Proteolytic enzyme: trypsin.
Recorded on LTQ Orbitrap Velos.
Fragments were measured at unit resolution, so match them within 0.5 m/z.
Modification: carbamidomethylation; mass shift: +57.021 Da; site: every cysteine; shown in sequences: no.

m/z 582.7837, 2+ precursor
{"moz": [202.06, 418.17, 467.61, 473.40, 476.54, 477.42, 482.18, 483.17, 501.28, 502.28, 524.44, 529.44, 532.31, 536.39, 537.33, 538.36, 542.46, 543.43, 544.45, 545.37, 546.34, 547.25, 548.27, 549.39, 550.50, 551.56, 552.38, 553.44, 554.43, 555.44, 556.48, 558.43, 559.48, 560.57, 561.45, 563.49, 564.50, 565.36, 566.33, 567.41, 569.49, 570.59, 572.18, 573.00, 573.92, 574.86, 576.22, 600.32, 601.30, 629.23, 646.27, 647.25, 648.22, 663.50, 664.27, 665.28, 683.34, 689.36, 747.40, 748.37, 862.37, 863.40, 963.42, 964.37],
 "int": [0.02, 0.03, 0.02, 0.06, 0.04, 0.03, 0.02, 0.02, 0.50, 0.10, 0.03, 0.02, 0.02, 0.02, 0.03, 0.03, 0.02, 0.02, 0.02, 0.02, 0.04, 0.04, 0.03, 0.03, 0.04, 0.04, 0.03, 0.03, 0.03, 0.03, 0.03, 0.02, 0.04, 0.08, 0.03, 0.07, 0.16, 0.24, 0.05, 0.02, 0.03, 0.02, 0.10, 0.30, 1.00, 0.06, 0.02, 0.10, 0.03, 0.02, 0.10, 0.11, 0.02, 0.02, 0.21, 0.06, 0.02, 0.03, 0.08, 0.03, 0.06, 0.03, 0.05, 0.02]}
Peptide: SNTDFVPATGR
How sure: firm, 99%
Theoretical neutral mass: 1163.5571 Da
Precursor mass error: -3.6 ppm
Explained intensity: 62%
Bond coverage: 5 of 10
Measured neutral mass: 1163.553 Da
Stretches of unproven order: S1-N2, P7-R11
Interpreted peaks: 202.06 (b2), 418.17 (b4), 482.18 (y9(2+)), 501.28 (y5), 502.28 (y5 13C), 547.25 (b5-18), 565.36 (b5), 566.33 (b5 13C), 573.92 (parent-18(2+)), 600.32 (y6), 601.30 (y6 13C), 646.27 (b6-18), 647.25 (b6-17), 648.22 (b6-17 13C), 664.27 (b6), 665.28 (b6 13C), 747.40 (y7), 748.37 (y7 13C), 862.37 (y8), 863.40 (y8 13C), 963.42 (y9), 964.37 (y9 13C)